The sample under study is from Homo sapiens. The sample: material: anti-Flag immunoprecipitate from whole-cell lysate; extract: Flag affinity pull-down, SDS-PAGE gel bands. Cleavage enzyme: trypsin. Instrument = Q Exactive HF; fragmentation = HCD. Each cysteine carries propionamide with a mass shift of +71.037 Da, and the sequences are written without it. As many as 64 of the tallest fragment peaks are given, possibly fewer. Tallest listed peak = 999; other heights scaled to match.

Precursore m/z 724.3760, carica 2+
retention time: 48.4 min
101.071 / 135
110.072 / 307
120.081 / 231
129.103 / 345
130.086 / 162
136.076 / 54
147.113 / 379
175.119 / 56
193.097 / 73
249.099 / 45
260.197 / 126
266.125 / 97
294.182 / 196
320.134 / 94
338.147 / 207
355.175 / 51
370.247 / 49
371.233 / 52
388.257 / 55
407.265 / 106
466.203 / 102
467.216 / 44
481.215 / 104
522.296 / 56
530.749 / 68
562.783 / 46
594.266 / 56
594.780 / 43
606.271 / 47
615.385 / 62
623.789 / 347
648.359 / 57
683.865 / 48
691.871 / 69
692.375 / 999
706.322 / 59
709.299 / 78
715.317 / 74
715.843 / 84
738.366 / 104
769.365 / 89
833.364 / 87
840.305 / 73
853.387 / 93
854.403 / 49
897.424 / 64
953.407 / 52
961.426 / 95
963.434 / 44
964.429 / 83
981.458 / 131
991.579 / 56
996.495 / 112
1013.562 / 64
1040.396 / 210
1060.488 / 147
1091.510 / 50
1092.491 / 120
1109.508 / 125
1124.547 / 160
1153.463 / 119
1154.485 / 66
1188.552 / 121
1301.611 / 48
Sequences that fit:
#1 MM[Oxidation]RPVSDQVQIK (low, 50%)
#2 M[Oxidation]MRPVSDQVQIK (low, 50%)
The doubt is over which residue is modified.
Protein match: PAT complex subunit CCDC47 (CCDC47, Q96A33)
Location: 237-248
Taxon: Homo sapiens
Precursor neutral mass: 1446.737 Da
Fragment annotation under the best match: 692.375 (precursor-CH4SO++), 147.113 (y1), 129.103 (y1-H2O), 130.086 (y1-NH3), 1124.547 (b10-CH4SO), 1060.488 (b9), 101.071 (Imm-Q), 260.197 (y2), 1188.552 (b10), 996.495 (b9-CH4SO), 481.215 (b8++), 961.426 (b8), 769.365 (b7-CH4SO), 833.364 (b7), 530.749 (b9++), 1013.562 (y9), 897.424 (b8-CH4SO), 615.385 (y5), 388.257 (y3), 371.233 (y3-NH3), 370.247 (y3-H2O), 594.780 (b10++)